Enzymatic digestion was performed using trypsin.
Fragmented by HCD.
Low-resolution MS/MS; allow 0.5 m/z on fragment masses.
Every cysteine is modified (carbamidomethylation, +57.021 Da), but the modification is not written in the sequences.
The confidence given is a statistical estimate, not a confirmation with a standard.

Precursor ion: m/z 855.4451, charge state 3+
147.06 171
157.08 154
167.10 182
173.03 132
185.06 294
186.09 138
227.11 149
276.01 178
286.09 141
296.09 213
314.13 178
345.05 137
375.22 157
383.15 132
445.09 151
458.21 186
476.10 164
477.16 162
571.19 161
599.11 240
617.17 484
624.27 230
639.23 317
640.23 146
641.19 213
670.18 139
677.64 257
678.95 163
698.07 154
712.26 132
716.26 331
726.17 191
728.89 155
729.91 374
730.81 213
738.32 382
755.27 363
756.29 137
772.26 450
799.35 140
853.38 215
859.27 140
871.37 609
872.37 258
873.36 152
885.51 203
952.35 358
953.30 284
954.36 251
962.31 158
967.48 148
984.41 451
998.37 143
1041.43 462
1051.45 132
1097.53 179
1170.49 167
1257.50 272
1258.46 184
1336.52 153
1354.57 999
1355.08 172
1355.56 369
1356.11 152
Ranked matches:
1. VGQELNMVILLPSESTDVYTVEK: near certain
Modified residues: none
Formula: C113H186N26O39S
Calculated mass: 2563.3091 Da
Bond coverage: 18 of 22
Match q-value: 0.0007
Assignments: 147.06 y1, 157.08 b2, 276.01 y2, 375.22 y3, 458.21 y4-H2O, 476.10 y4, 624.27 b6-NH3, 639.23 y5, 640.23 y5 M+1, 641.19 b6, 677.64 y12 2+, 698.07 b13 2+, 738.32 y6, 755.27 b7-NH3, 756.29 b7-NH3 M+1, 772.26 b7, 853.38 y7, 871.37 b8, 872.37 b8 M+1, 954.36 y8, 962.31 y17 2+, 967.48 b9-NH3, 984.41 b9, 1041.43 y9, 1097.53 b10, 1170.49 y10, 1257.50 y11, 1258.46 y11 M+1, 1336.52 y12-H2O, 1354.57 y12